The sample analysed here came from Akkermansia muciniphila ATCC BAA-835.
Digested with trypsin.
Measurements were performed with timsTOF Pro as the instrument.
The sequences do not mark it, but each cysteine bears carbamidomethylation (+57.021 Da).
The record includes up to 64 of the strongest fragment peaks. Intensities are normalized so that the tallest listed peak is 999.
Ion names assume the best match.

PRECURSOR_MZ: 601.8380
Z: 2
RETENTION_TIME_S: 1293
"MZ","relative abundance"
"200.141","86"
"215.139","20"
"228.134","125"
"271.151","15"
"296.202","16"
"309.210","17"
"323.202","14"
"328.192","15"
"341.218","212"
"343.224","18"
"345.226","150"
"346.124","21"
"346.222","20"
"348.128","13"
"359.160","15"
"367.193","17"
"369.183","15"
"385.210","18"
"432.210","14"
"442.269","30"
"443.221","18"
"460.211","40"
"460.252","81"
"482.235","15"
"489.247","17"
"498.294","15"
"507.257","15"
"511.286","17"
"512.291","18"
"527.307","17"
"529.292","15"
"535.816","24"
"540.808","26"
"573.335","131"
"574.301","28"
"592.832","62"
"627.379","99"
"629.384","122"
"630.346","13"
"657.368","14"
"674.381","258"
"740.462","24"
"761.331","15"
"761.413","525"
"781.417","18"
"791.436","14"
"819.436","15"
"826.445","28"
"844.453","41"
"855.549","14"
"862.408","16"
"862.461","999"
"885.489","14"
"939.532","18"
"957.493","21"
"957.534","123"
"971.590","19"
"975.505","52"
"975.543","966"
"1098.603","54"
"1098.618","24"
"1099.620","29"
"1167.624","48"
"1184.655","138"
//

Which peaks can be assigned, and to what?
y3 +GLR (345.226); y4 +D (460.252); y5 +L (573.335); y6 +T (674.381); y7 +S (761.413); y8 +T (862.461); y9 +L (975.543); b2 +NI (228.134); b3 +L (341.218); b4 +T (442.269); b5 +S (529.292); b6 +T (630.346); y3-NH3 (328.192); y4-NH3 (443.221); y8-H2O (844.453); y9-H2O (957.534); y10-H2O++ (535.816); b3-H2O (323.202); b5-H2O (511.286); a2 (200.141); precursor-H2O++ (592.832); int(LT) (215.139)

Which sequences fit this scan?
1. NILTSTLDGLR, confident

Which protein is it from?
2-amino-3-ketobutyrate coenzyme A ligase (kbl, B2ULD3), residues 8 to 18.

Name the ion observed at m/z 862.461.
m/z: 862.461 | Ion: y8 | Description: the last 8 residues (TSTLDGLR), charge 1+

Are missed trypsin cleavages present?
None present.